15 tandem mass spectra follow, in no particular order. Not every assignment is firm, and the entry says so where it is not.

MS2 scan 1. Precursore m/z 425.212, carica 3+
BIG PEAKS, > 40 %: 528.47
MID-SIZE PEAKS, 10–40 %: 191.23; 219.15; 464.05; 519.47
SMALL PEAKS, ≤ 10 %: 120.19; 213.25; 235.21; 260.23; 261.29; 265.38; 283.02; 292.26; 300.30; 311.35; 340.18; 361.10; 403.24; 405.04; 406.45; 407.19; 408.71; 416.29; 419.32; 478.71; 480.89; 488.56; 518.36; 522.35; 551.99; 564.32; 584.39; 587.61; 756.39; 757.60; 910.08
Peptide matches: {"AFEGIPHPYDK": 0.95}
Modified residues: none
Intensity explained: 84%
Bonds covered: 6 of 10
Precursor neutral mass: 1272.614 Da
Stretches of unproven order: A1-F2, P6-H7, Y9-K11
Interpreted peaks: 191.23 (a2), 213.25 (y3²⁺), 219.15 (b2), 405.04 (b4), 407.19 (y3-H2O), 416.29 (b8-H2O²⁺), 419.32 (parent-H2O³⁺), 464.05 (y8²⁺), 518.36 (b5), 519.47 (y9-H2O²⁺), 522.35 (y4), 528.47 (y9²⁺), 756.39 (y6)

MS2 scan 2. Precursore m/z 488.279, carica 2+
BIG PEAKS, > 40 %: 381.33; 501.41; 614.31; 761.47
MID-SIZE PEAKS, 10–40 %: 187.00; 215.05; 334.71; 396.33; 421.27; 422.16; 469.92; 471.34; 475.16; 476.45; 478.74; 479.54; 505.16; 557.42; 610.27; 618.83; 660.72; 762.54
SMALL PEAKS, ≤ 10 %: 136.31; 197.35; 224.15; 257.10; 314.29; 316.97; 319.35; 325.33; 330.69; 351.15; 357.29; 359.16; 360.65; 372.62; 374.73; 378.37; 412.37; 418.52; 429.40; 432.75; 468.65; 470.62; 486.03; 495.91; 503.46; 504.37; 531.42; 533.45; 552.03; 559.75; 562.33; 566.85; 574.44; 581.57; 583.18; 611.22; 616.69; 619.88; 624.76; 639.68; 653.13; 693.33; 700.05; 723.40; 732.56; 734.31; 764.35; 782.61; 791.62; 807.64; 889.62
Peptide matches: {"DVFISPVAK": 0.75}
Precursor neutral mass: 974.543 Da
Interpreted peaks: 187.00 (a2), 215.05 (b2), 381.33 (y7²⁺), 475.16 (b4), 501.41 (y5), 562.33 (b5), 614.31 (y6), 761.47 (y7), 762.54 (y7 13C)

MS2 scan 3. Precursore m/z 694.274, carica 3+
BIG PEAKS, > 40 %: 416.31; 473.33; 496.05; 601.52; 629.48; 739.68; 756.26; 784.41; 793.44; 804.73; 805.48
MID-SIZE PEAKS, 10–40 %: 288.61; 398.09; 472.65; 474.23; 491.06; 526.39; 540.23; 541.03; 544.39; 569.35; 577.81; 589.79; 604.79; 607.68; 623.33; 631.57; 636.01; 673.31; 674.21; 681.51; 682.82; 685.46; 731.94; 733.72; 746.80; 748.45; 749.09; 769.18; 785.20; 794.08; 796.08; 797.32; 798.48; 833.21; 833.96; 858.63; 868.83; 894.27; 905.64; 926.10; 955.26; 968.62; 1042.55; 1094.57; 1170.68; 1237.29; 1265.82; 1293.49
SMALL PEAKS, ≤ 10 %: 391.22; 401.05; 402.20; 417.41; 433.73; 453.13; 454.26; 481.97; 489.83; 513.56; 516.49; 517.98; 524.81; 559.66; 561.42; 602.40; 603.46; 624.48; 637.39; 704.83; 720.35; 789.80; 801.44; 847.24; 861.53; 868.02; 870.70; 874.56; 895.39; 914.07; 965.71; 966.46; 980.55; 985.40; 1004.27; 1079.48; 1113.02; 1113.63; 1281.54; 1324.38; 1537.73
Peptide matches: unidentified
Precursor neutral mass: 2079.800 Da

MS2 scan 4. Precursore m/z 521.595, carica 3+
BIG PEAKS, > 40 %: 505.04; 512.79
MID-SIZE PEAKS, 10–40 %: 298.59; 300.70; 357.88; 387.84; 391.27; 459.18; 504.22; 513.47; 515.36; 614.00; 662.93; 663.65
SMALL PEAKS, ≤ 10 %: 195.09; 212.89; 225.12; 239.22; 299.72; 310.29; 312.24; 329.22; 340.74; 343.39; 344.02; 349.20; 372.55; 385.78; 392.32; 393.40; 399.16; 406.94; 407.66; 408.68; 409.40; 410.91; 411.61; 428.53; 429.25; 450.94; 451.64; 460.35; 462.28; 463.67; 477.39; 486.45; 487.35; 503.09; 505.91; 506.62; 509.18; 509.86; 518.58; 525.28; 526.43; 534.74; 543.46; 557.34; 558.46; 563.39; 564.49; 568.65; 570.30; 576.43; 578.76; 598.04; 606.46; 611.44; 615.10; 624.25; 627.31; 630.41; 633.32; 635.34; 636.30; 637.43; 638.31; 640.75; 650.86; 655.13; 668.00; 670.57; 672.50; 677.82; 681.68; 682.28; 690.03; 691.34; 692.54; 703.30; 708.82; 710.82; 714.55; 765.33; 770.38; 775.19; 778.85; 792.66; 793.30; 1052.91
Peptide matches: unassigned
Precursor neutral mass: 1561.763 Da

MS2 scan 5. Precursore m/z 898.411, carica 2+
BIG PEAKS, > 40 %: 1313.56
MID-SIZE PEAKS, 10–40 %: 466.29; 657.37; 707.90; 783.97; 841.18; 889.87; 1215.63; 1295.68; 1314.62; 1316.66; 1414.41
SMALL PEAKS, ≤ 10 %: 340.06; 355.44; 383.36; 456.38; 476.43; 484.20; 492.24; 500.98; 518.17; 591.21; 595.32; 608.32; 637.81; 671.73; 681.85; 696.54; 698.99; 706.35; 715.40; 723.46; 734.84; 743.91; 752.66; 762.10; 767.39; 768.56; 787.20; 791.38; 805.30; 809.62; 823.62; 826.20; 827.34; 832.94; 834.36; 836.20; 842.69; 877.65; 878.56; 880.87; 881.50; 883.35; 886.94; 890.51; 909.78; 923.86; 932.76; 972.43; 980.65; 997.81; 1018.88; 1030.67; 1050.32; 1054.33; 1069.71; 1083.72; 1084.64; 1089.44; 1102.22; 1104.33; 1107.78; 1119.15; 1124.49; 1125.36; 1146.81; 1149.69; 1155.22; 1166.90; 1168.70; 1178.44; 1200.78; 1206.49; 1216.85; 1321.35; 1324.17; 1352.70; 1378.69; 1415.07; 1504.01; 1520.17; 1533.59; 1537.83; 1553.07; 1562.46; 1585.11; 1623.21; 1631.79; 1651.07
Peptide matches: unassigned
Precursor neutral mass: 1794.807 Da

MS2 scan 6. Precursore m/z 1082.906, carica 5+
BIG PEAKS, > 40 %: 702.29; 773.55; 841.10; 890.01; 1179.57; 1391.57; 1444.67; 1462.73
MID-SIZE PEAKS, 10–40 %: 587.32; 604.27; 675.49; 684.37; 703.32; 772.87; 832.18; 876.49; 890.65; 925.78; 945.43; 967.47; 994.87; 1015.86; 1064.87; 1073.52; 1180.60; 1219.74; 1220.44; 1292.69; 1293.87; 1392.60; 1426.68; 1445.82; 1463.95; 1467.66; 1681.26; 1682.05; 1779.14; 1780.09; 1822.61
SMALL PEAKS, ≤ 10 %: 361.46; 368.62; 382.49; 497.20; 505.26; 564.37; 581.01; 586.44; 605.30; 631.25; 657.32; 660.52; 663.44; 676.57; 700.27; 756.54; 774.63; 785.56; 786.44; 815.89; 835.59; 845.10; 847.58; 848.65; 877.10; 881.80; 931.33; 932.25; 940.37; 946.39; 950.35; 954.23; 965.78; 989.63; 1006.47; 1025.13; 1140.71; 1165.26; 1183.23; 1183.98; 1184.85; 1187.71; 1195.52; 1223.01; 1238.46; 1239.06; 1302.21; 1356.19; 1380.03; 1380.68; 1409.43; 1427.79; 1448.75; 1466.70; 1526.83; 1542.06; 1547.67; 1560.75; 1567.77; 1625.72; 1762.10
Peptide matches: none found
Precursor neutral mass: 5409.494 Da

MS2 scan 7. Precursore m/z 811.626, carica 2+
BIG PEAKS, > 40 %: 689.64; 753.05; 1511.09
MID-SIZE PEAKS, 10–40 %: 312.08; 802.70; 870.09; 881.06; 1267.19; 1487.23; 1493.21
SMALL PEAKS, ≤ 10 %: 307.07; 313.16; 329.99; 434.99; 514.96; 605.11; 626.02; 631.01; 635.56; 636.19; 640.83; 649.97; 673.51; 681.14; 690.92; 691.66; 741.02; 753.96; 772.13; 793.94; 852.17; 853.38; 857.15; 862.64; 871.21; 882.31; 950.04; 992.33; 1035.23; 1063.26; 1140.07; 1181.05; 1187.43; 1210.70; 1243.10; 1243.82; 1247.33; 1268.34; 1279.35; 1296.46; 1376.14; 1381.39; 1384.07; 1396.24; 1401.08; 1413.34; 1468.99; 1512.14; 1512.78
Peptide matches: no confident match
Precursor neutral mass: 1621.237 Da

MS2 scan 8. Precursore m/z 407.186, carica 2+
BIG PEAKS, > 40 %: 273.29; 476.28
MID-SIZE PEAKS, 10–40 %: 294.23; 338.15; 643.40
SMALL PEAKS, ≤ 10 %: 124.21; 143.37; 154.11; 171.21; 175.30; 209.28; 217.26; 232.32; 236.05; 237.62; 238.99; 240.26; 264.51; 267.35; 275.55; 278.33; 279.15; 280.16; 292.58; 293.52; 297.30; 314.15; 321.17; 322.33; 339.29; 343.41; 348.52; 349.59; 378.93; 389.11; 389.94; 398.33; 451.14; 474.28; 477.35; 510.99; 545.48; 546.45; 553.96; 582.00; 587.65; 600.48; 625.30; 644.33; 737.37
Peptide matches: {"GLS(ph)PFGR": 0.85}
Modified residues: phosphorylation on S3
Intensity explained: 68%
Bonds covered: 3 of 6
Precursor neutral mass: 812.357 Da
Stretches of unproven order: G1-L2, P4-F5, G6-R7
Interpreted peaks: 143.37 (a2), 171.21 (b2), 232.32 (y2), 240.26 (b3-H3PO4), 273.29 (y5-H3PO4²⁺), 322.33 (y5²⁺), 338.15 (b3), 398.33 (parent-H2O²⁺), 476.28 (y4), 477.35 (y4 13C), 545.48 (y5-H3PO4), 625.30 (y5-H2O), 643.40 (y5), 644.33 (y5 13C)

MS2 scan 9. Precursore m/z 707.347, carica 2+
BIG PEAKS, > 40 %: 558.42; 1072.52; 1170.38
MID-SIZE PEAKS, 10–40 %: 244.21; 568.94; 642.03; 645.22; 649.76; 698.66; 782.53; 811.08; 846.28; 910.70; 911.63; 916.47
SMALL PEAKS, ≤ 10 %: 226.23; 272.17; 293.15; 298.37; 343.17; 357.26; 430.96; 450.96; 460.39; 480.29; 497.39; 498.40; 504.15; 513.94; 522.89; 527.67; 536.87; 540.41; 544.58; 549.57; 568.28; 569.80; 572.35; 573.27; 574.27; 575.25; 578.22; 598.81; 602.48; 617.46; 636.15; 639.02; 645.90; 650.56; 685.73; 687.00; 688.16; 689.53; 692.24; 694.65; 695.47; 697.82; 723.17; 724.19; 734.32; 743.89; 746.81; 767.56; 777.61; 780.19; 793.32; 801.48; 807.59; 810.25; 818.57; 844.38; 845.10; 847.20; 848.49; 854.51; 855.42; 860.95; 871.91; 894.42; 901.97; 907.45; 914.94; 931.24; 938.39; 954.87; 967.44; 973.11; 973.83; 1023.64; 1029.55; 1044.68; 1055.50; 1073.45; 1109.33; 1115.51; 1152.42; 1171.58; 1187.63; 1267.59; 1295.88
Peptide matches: no peptide assigned
Precursor neutral mass: 1412.679 Da

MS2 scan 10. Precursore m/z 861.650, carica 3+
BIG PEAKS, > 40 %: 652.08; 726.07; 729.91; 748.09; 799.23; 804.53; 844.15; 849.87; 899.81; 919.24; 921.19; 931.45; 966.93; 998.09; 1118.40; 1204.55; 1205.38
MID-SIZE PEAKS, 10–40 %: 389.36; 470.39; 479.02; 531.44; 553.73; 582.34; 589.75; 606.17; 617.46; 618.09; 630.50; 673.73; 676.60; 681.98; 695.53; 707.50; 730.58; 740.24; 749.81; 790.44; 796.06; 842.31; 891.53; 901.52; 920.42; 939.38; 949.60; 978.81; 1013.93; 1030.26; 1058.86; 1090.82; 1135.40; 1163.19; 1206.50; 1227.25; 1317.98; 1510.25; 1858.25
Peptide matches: no reliable match
Precursor neutral mass: 2581.928 Da

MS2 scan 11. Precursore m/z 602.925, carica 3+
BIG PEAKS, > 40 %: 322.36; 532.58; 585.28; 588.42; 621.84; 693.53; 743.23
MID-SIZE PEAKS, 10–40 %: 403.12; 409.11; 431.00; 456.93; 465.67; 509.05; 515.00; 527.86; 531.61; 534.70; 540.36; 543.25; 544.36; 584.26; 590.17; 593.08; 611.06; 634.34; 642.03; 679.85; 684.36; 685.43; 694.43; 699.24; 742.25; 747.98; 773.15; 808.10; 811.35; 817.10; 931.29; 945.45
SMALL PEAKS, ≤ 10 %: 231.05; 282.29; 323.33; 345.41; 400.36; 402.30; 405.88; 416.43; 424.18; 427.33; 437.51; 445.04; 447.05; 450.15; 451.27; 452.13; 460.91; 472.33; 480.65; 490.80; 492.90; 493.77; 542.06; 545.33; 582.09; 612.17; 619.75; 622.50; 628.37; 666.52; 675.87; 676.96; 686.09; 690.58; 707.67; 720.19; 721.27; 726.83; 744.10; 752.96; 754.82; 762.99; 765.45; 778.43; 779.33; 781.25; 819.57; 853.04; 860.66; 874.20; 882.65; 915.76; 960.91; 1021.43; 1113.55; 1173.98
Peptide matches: unknown
Precursor neutral mass: 1805.753 Da

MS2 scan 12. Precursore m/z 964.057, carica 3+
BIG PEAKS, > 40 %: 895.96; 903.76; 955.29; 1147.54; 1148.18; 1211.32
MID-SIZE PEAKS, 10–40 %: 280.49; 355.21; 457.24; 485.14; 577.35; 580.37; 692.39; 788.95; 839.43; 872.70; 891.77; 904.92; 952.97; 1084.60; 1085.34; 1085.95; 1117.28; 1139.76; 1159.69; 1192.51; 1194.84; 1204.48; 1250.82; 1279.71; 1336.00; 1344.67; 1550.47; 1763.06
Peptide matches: no reliable match
Precursor neutral mass: 2889.149 Da

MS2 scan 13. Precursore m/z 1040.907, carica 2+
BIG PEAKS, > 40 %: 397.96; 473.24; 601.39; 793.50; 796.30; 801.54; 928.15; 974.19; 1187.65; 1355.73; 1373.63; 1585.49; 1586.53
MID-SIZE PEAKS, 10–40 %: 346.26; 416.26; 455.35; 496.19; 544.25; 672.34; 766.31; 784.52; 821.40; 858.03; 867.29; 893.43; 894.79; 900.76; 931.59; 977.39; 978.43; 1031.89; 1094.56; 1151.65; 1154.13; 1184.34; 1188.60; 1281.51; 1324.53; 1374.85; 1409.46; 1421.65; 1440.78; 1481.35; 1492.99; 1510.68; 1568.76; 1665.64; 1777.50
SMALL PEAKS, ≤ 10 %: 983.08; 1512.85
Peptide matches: no confident match
Precursor neutral mass: 2079.799 Da

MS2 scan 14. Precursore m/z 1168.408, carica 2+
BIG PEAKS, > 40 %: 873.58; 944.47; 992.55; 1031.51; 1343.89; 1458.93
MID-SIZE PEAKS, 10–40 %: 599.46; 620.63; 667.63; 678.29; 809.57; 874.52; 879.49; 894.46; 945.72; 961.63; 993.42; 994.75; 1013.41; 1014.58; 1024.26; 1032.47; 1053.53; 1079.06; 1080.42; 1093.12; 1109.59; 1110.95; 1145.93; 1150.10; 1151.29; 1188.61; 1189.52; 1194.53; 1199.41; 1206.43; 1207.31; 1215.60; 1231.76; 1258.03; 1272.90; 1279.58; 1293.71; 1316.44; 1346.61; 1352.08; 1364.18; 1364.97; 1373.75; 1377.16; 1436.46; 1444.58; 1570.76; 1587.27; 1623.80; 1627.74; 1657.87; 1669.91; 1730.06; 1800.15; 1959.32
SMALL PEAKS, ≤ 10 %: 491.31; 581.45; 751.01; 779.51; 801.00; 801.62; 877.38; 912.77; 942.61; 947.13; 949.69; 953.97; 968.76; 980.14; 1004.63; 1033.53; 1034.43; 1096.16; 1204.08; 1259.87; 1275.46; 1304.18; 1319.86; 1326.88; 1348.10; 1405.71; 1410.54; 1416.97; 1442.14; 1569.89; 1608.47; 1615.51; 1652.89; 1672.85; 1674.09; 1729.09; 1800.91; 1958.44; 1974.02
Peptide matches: not identified
Precursor neutral mass: 2334.801 Da

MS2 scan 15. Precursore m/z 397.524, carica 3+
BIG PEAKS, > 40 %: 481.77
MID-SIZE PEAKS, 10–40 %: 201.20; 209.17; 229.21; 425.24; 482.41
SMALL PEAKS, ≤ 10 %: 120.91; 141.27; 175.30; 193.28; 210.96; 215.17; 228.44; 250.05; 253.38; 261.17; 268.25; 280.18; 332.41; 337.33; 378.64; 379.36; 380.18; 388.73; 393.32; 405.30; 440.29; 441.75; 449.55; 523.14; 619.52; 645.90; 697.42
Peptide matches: no peptide assigned
Precursor neutral mass: 1189.550 Da

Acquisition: The study asks which phosphorylation events depend on the kinase TAR1 in Chlamydomonas reinhardtii under photoautotrophic nitrogen-deficient conditions with air containing 5% CO2. Wild type, the tar1-1 mutant and a third line (C1, probably a complemented line) were sampled at 0, 0.5 and 6 h, with four replicates each, for phosphoproteomics. Digestion: trypsin. Data acquired on LTQ Orbitrap. Fragment masses are of low resolution, good to about 0.5 m/z.